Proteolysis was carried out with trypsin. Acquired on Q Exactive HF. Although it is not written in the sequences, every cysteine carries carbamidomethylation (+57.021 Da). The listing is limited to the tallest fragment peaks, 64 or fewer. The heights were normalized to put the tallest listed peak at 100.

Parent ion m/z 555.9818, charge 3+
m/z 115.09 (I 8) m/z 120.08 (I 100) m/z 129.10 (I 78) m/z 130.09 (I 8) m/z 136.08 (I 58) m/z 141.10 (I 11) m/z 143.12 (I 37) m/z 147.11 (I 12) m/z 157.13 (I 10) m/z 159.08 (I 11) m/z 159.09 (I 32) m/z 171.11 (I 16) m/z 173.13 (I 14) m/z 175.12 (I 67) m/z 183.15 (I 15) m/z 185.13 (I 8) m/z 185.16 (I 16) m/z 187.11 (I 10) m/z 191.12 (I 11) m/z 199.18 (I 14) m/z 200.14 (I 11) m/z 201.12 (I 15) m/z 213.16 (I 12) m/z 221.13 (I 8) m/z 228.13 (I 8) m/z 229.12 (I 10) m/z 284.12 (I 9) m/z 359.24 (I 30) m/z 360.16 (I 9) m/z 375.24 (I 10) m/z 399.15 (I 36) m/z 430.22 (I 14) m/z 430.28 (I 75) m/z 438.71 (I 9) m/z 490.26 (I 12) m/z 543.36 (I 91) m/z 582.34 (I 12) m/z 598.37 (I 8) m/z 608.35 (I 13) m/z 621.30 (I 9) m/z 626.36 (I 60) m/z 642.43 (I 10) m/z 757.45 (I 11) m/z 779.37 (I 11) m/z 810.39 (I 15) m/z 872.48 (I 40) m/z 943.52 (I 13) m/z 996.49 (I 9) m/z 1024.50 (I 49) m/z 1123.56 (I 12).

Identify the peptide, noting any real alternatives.
- LRTGPTPADDVLAALR (very strong, 99%)

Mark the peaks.
175.12 y1, 359.24 y3, 430.28 y4, 543.36 y5, 642.43 y6, 872.48 y8, 943.52 y9, 626.36 b6, 1024.50 b10, 608.35 b6-H2O, 598.37 a6, 157.13 int. LA-CO, 159.08 int. TG, 185.13 int. LA, 185.16 int. VL-CO, 213.16 int. VL, 284.12 int. PAD, 399.15 int. PADD

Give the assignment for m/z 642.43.
That peak, m/z 642.43, is y6: the last 6 residues (VLAALR), charge 1+.

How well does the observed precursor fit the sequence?
Theory gives m/z 555.9809; the error is then +1.6 ppm.

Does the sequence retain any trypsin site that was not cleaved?
1, located after R2.